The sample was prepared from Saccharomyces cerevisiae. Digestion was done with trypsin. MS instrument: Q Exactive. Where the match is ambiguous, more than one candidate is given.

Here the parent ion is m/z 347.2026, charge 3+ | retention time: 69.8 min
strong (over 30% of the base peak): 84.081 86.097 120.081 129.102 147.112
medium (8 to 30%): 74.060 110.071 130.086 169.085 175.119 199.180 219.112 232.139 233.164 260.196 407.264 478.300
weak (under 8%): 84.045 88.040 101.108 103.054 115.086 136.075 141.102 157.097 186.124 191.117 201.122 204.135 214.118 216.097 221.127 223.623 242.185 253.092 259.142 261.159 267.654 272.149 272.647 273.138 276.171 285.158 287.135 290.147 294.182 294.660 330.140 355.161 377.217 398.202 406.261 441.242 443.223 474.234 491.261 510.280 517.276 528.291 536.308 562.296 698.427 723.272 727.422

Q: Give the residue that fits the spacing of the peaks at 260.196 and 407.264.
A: The distance between the peaks is 147.068, which fits the residue mass of phenylalanine (F), 147.068.

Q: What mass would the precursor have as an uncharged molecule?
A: The value is 1038.586 Da, the product of (m/z − 1.00728) and 3.

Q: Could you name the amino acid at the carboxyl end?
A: Residue: lysine (K).

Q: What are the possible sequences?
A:
#1 FKTNAAFLK | high, 99%

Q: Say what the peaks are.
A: 74.060 y1++, 84.081 immonium K-NH3, 86.097 immonium L/I, 101.108 immonium K, 120.081 immonium F, 129.102 y1-H2O, 130.086 y1-NH3, 147.112 y1, 191.117 int. AF-CO, 204.135 y3++, 216.097 int. TN, 219.112 int. AF, 233.164 int. FL-CO, 242.185 y2-H2O, 259.142 b2-NH3, 260.196 y2, 261.159 int. FL, 272.647 b5-H2O++, 273.138 b5-NH3++, 276.171 b2, 287.135 int. TNA, 290.147 int. AAF, 377.217 b3, 407.264 y3, 474.234 b4-NH3, 478.300 y4, 491.261 b4, 562.296 b5

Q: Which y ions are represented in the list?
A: y1, y2, y3 and y4.

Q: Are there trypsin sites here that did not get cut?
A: Cleavage was missed after K2, for a total of 1.

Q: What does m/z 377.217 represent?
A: What appears at m/z 377.217 is b3, namely the first 3 residues (FKT), charge 1+.

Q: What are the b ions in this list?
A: b2, b3, b4 and b5.